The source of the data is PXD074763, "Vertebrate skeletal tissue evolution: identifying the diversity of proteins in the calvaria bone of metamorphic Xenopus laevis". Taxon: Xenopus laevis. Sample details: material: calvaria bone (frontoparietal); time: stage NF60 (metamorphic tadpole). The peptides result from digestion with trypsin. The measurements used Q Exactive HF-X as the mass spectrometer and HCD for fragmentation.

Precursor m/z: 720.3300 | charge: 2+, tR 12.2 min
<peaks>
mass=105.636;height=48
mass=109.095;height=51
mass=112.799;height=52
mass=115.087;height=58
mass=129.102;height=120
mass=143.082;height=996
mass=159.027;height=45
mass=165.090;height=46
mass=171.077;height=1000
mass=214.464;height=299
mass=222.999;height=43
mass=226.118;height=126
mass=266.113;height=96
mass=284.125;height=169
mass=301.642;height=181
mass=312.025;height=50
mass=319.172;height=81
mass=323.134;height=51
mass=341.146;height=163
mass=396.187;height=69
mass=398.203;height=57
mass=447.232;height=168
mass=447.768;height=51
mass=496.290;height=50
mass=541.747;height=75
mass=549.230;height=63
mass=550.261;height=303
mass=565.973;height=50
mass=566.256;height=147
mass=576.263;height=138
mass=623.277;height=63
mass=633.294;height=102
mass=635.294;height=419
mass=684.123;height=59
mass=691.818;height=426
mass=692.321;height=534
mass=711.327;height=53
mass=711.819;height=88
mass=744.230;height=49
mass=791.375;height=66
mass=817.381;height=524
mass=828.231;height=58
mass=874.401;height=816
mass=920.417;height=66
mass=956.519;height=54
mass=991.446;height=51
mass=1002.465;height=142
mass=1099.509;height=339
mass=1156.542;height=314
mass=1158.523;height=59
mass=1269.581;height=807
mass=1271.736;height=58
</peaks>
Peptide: GP[Oxidation]P[Oxidation]GPQGPSGEQGSR [fairly confident]
Mods: oxidation on P2 and oxidation on P3
Molecular formula: C57H90N20O24
Theoretical neutral mass: 1438.6437 Da
Cleavages seen: 10 of 14
Identified fragments: 143.082 is a2+, 171.077 is b2+, 226.118 is int. PQ, 266.113 is b3-H2O+, 284.125 is b3+, 319.172 is y3+, 323.134 is b4-H2O+, 341.146 is b4+, 396.187 is int. P[Oxidation]GPQ, 447.232 is y4+, 541.747 is y11-NH3++, 549.230 is b6-NH3+, 550.261 is y11++, 566.256 is b6+, 623.277 is b7+, 633.294 is y6+, 635.294 is y13++, 691.818 is y14++, 692.321 is y14++ 13C, 711.327 is prec-H2O++, 711.819 is prec-NH3++, 817.381 is y8+, 874.401 is y9+, 1002.465 is y10+, 1099.509 is y11+, 1156.542 is y12+, 1269.581 is y13+